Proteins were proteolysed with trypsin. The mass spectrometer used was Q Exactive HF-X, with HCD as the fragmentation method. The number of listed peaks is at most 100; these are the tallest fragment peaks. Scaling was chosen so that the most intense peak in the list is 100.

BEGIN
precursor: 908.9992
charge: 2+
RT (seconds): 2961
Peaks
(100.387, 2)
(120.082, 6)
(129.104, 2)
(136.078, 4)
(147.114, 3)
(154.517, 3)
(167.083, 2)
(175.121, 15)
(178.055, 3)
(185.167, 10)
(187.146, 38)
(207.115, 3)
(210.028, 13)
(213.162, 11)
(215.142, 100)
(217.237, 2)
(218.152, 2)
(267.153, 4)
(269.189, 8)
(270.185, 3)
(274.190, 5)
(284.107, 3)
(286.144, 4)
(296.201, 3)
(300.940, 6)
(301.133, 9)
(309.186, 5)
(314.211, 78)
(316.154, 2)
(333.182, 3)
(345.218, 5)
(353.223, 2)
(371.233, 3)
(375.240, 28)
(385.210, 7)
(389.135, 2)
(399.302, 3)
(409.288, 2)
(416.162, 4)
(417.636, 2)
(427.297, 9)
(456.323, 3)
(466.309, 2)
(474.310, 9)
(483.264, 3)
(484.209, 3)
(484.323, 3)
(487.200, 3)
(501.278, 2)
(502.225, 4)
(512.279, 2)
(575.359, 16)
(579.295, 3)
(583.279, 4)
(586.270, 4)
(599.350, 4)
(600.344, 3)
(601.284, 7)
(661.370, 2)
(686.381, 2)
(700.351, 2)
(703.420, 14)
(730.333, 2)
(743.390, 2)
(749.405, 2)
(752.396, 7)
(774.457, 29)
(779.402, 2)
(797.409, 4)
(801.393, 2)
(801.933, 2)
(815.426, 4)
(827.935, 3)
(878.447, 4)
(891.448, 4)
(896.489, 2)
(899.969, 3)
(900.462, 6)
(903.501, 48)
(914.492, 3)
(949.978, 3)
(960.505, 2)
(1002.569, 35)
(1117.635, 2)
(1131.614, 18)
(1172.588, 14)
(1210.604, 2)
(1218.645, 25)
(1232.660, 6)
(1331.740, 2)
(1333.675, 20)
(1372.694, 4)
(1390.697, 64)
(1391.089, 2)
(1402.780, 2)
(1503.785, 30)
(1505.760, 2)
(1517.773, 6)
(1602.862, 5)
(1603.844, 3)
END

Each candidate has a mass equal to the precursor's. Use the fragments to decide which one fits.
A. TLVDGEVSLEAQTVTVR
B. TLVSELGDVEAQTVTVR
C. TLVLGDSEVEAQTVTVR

Choose C, TLVLGDSEVEAQTVTVR. Match counts for b and y ions: 17 for A, 17 for B and 25 for C.

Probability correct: 99%
Peak assignments: 175.121 = y1, 185.167 = int LV-CO, 187.146 = a2, 213.162 = int LV, 215.142 = b2, 270.185 = int VLG, 274.190 = y2, 286.144 = int LGD, 296.201 = b3-H2O, 314.211 = b3, 316.154 = int SEV, 375.240 = y3, 385.210 = int VLGD, 389.135 = int GDSE, 399.302 = a4, 409.288 = b4-H2O, 427.297 = b4, 456.323 = a5, 466.309 = b5-H2O, 474.310 = y4, 484.323 = b5, 575.359 = y5, 599.350 = b6, 686.381 = b7, 703.420 = y6, 743.390 = y14-H2O++, 752.396 = y14++, 774.457 = y7, 797.409 = b8-H2O, 801.933 = y15++, 815.426 = b8, 896.489 = b9-H2O, 903.501 = y8, 914.492 = b9, 1002.569 = y9, 1131.614 = y10, 1218.645 = y11, 1333.675 = y12, 1372.694 = y13-H2O, 1390.697 = y13, 1503.785 = y14, 1602.862 = y15